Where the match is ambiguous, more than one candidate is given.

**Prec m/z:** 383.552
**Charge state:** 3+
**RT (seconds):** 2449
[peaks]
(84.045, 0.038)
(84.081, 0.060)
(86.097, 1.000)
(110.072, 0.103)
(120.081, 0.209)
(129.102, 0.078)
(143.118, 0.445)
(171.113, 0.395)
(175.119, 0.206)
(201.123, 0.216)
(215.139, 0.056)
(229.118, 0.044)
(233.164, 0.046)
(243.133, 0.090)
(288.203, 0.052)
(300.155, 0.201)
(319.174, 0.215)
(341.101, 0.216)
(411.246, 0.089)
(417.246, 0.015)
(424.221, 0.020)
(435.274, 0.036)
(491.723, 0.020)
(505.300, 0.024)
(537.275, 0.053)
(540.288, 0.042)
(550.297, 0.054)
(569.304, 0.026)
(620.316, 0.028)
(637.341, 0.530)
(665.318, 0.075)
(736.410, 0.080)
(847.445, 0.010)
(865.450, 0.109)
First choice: IGIEVPEHVR 99%
Formula: C51H85N15O15
Calculated mass: 1147.6350 Da
Explained intensity: 80%
From protein: Alanine- and arginine-rich domain-containing protein (Aard, Q811W1)
Precursor neutral mass: 1147.634 Da
Order taken from the database: I1-G2, H8-V9
Marked peaks: [(86.097, "L/I immonium"), (637.341, "y5"), (143.118, "a2"), (171.113, "b2"), (201.123, "EV-CO internal"), (319.174, "y5²⁺"), (175.119, "y1"), (300.155, "GIE internal"), (865.450, "y7"), (110.072, "H immonium"), (243.133, "IE internal"), (411.246, "y3"), (736.410, "y6"), (215.139, "IE-CO internal"), (229.118, "EV internal"), (540.288, "y4"), (84.045, "E-H2O immonium"), (620.316, "y5-NH3"), (424.221, "y7-H2O²⁺"), (847.445, "y7-H2O")]

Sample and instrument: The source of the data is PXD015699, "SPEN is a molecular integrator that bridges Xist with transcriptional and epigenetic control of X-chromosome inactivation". Sample organism: Mus musculus. Sample details: material: nuclear extract; extract: GFP-trap immunoprecipitate. The proteins had been digested by trypsin. Spectra from Q Exactive HF-X, fragmentation method HCD.